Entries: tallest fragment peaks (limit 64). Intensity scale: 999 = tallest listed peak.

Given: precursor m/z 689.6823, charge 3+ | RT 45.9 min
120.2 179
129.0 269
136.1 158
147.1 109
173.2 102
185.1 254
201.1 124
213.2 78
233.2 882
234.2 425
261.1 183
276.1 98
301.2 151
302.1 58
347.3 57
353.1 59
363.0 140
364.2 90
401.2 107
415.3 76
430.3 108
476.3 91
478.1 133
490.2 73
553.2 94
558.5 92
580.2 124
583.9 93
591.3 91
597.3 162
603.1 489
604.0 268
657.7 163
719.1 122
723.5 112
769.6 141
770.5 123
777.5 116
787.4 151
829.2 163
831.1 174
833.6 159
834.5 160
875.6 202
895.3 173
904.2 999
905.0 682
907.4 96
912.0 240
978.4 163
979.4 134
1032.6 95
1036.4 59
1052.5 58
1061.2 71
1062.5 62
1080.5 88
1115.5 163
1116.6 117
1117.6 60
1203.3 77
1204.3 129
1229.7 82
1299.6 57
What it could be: {"FIGPDTHAIHAMGDKIESK": "high, 99%"}
Modifications: none
Elemental formula: C91H143N25O28S
Monoisotopic mass: 2066.0255 Da
Precursor error: -0.2 ppm
Share of listed intensity explained: 48%
Cleavages seen: 13 of 18
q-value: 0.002
Species: Xenopus laevis
Specificity: one end was not made by the enzyme
Residues the ladder does not order: F1-I2, A8-I9, M12-K15
Annotated peaks:
904.2 → y17++
233.2 → a2+
603.1 → y17+++
234.2 → y2+
129.0 → y1-H2O+
875.6 → y16++
261.1 → b2+
978.4 → y9+
1115.5 → y10+
787.4 → b15-H2O++
769.6 → y14++
363.0 → y3+
719.1 → y13++
1116.6 → y10+ isotope
723.5 → b14-H2O++
147.1 → y1+
907.4 → y8+
558.5 → y10++
476.3 → y4+
415.3 → b4+
490.2 → y9++
1299.6 → y12+

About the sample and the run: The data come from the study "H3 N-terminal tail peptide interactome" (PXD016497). This sample is of Xenopus laevis origin. Streptavidin beads carrying biotinylated H3.3 tail peptides incubated with interphase or mitotic egg extracts, washed, on-bead trypsin/LysC digestion, C18 StageTip desalting; RSLCnano nanoLC coupled to an Orbitrap Fusion Tribrid; Sequest HF search (Proteome Discoverer). Recorded for this sample: material: egg extract; extract: biotinylated H3.3 N-terminal tail peptide pull-down, streptavidin beads. Enzyme: trypsin. Fragmentation by HCD. Fragment tolerance: 0.5 m/z.